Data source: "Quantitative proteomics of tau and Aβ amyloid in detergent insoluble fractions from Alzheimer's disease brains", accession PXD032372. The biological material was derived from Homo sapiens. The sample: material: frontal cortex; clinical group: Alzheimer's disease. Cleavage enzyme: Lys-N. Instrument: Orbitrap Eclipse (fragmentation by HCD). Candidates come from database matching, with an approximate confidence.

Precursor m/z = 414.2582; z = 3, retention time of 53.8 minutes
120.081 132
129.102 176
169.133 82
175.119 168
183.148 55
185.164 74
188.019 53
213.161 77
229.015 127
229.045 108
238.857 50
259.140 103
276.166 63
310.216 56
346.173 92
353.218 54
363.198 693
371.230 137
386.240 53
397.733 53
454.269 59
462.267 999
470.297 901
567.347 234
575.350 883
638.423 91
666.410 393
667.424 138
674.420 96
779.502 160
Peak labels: 175.119 -> y1; 276.166 -> y2; 363.198 -> y3; 462.267 -> y4; 575.350 -> y5; 674.420 -> y6; 386.240 -> y7²⁺; 371.230 -> b3; 470.297 -> b4; 567.347 -> b5; 779.502 -> b7; 259.140 -> y2-NH3; 346.173 -> y3-NH3; 353.218 -> b3-H2O; 185.164 -> int IV-CO; 213.161 -> int IV
Sequence: KEIVPVLVSTR (high)
Modifications: none | Molecular formula: C56H101N15O16 | Monoisotopic mass: 1239.7551 Da | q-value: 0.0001 | Source protein: Acetyl-CoA acetyltransferase, cytosolic (ACAT2, Q9BWD1) | Observed mass: 1239.753 Da